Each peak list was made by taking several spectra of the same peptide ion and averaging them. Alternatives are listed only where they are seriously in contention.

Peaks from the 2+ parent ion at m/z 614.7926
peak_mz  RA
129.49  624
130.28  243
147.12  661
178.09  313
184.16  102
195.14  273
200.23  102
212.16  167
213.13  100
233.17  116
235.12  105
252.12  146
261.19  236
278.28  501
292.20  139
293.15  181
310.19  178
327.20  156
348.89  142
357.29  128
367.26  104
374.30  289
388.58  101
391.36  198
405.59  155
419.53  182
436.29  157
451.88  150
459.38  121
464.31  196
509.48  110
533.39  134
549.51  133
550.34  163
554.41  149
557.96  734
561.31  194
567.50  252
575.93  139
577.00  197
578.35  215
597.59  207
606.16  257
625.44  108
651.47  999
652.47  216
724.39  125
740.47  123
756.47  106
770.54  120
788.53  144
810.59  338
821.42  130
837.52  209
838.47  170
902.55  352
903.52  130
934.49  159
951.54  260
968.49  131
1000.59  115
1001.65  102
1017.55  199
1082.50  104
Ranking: {"NPDNHPYLMK": 0.99}
Mods: none
Molecular formula: C54H81N15O16S
Calculated monoisotopic mass: 1227.5706 Da
Bond coverage: 9 of 9
Assigned peaks: y1 (147.12) | a2 (184.16) | b2-17 (195.14) | b2 (212.16) | y2-17 (261.19) | y2 (278.28) | b3-17 (310.19) | b3 (327.20) | y3-17 (374.30) | y3 (391.36) | y7^2+ (451.88) | y8^2+ (509.48) | a5 (550.34) | y4 (554.41) | y9^2+ (557.96) | b5-17 (561.31) | b5 (578.35) | precursor-18^2+ (606.16) | y5 (651.47) | y5 iso1 (652.47) | y6 (788.53) | b7-17 (821.42) | y7 (902.55) | y7 iso1 (903.52) | b8-17 (934.49) | b8 (951.54) | y8-17 (1000.59) | y8 (1017.55) | b9 (1082.50)

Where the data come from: The sample comes from Zea mays. Fragmentation mode: HCD. Fragments were measured at unit resolution, so match them within 0.5 m/z.